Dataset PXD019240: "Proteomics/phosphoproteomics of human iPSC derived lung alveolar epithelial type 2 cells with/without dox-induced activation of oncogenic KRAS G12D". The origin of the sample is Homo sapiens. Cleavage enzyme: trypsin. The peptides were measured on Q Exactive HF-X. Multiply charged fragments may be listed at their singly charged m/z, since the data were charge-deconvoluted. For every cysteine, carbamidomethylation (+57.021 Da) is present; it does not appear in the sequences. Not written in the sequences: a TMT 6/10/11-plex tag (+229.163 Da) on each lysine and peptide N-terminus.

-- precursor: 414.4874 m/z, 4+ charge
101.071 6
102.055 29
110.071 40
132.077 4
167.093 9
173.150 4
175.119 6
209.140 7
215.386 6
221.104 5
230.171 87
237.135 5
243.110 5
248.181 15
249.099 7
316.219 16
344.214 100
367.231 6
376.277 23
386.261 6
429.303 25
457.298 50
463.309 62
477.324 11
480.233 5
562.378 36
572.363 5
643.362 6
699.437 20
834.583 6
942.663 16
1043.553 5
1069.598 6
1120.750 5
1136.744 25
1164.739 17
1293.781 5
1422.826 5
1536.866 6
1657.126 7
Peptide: NLEGANQHVSK, firm
Error: +0.0 ppm; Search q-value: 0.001; Source protein: ATP-dependent RNA helicase DDX42 (DDX42, Q86XP3); Species: Homo sapiens; Residues whose order the peaks leave open: A5-Q7
Ions assigned: 101.071 = immonium Q | 102.055 = immonium E | 110.071 = immonium H | 209.140 = int HV-CO | 230.171 = whole tag | 237.135 = int HV | 243.110 = int NQ | 316.219 = a1 | 344.214 = b1 | 376.277 = y1 | 429.303 = a2 | 457.298 = b2 | 463.309 = y2 | 562.378 = y3 | 643.362 = b4 | 699.437 = y4 | 1069.598 = y8